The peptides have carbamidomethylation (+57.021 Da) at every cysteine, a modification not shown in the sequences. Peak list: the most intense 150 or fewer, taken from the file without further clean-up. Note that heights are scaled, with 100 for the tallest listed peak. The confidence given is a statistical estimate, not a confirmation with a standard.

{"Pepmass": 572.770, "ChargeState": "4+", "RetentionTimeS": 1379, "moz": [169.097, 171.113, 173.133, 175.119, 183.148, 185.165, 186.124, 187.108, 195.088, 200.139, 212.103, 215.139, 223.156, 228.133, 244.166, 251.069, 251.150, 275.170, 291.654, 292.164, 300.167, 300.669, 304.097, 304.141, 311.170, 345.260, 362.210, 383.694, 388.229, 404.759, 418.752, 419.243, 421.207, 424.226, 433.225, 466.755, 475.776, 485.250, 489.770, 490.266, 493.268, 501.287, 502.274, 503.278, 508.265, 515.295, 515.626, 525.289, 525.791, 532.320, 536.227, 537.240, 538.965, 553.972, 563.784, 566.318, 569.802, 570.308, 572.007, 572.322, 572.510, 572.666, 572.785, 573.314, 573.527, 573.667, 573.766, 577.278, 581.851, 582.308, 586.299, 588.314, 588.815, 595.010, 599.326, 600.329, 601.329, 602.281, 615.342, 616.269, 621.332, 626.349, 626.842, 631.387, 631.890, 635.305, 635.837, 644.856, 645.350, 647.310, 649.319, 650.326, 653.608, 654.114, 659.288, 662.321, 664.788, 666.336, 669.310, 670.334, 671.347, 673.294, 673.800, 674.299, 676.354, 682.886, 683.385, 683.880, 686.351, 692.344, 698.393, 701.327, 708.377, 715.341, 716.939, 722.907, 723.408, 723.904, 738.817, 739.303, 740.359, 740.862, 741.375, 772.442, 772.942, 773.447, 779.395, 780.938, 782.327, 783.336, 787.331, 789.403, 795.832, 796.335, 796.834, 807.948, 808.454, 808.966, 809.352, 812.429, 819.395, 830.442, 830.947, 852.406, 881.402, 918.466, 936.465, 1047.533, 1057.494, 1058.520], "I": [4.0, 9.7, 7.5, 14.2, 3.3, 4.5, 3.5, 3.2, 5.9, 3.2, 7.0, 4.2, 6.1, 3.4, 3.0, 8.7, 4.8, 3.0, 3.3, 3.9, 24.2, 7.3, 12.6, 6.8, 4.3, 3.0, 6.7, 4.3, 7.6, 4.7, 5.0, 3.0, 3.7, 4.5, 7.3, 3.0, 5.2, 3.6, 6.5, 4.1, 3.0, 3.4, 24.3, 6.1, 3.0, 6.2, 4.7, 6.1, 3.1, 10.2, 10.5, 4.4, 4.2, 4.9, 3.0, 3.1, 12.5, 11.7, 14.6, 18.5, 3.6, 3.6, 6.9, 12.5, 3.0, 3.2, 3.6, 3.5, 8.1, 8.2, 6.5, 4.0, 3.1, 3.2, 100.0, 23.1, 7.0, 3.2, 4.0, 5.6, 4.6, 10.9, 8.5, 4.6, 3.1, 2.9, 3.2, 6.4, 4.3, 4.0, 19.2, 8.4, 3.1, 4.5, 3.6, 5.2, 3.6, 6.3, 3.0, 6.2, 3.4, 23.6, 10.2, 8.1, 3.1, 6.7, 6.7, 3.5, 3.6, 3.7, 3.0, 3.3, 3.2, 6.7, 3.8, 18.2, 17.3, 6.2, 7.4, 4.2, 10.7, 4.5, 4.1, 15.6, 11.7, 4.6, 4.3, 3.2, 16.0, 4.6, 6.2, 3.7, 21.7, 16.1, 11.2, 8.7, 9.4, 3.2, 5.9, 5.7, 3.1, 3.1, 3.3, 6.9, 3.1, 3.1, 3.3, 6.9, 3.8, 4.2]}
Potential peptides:
* KYEDICPSTHNMNVPNVNR	high
Modifications: only the fixed ones
Formula: C95H150N30O32S2
Explained intensity: 40%
Bonds covered: 13 of 18
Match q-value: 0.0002
Order not shown by the fragments: K1-Y2, P7-H10, V17-N18
Peak assignments:
y1+	175.119
int. PN	212.103
y5-NH3++	291.654
b2+	292.164
y5++	300.167
y5++ iso1	300.669
int. NVP	311.170
y3+	388.229
b3+	421.207
y4-NH3+	485.250
y4+	502.274
y4+ iso1	503.278
b4+	536.227
int. PSTHN	537.240
y5-NH3+	582.308
y5+	599.326
y5+ iso1	600.329
y5+ iso2	601.329
b10++	616.269
b5+	649.319
b5+ iso1	650.326
b11-NH3++	664.788
b11++	673.294
b11++ iso1	673.800
b11++ iso2	674.299
y6+	698.393
b12++	738.817
y13++	740.359
y13++ iso1	740.862
b13-NH3++	787.331
b13++	795.832
b13++ iso1	796.335
b13++ iso2	796.834
b6+	809.352
y7+	812.429
b18++	1057.494

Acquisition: Sampled organism(s): Pocillopora acuta. Sample conditions: material: whole larvae (pool of 10); time: planula larva. Enzymatic digestion was performed using trypsin. How were the spectra acquired? On Q Exactive HF, using HCD.